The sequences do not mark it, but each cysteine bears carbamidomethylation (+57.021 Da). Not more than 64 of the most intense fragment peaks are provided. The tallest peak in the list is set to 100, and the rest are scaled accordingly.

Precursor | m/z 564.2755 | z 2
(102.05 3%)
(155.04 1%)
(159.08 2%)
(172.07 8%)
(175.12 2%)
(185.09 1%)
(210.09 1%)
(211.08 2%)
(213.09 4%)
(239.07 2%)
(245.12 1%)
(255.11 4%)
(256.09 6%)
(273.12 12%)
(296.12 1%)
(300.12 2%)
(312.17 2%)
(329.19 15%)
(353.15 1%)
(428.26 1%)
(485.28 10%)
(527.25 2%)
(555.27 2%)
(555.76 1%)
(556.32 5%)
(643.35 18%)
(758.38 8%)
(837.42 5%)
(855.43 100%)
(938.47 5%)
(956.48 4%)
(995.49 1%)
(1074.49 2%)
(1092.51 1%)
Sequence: NGTPDSAGVPGR, probability 0.99
Chemical formula: C45H74N16O18 | Matched intensity: 95% | Observed mass: 1126.536 Da
Matched peaks:
855.43  y9
643.35  y7
329.19  y3
273.12  b3
485.28  y5
172.07  b2
758.38  y8
256.09  b3-17
556.32  y6
837.42  y9-18
938.47  y10-18
255.11  b3-18
213.09  PD internal
956.48  y10
555.27  prec-18^2
159.08  GT internal
300.12  PDS internal
527.25  PDSAGV internal
312.17  y3-17
175.12  y1
555.76  prec-17^2
995.49  y11-18
185.09  PD-28 internal
428.26  y4
155.04  b2-17
245.12  a3
353.15  b4-17

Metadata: Origin (species): Nicotiana benthamiana. Experimental condition: material: leaf nuclear fractions and isolated Cajal bodies; extract: fluorescence-activated sorted nuclei and particles, crosslink reversed; method: label-free, Orbitrap Exploris 480, top20 HCD; pooled peak list. Peptides were generated by digestion with trypsin. Fragments with a clear isotope pattern were recalculated as singly charged ions.